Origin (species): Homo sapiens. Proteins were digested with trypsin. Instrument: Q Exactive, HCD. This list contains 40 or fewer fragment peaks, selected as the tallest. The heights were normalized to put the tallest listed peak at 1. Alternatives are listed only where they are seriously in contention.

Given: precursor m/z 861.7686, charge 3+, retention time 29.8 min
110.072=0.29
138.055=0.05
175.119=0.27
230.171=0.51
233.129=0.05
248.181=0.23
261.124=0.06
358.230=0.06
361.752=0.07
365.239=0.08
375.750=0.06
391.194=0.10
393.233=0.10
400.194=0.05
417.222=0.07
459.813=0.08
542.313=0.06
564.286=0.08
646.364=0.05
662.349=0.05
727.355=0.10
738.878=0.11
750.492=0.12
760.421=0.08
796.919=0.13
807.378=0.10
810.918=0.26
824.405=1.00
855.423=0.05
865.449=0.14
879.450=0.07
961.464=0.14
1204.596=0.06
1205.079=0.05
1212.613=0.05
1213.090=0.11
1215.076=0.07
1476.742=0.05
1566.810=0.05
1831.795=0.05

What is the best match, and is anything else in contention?
[+229.1629]-YK[+229.1629]PVCNQVECHPYFNQR [0.99]

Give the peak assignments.
Imm-H	110.07
y1	175.12
tag ion	230.17
PY-CO internal	233.13
PY internal	261.12
a1	365.24
b2^2+	375.75
b1	393.23
y3-NH3	400.19
y3	417.22
y4	564.29
b7^2+	646.36
y5	727.36
b2	750.49
b9^2+	760.42
y6-NH3	807.38
y6	824.41
y7	961.46

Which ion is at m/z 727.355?
The ion at m/z 727.355 is y5, corresponding to the last 5 residues (YFNQR), charge 1+.

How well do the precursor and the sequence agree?
Error in ppm: -3.4 (calculated m/z 861.7715).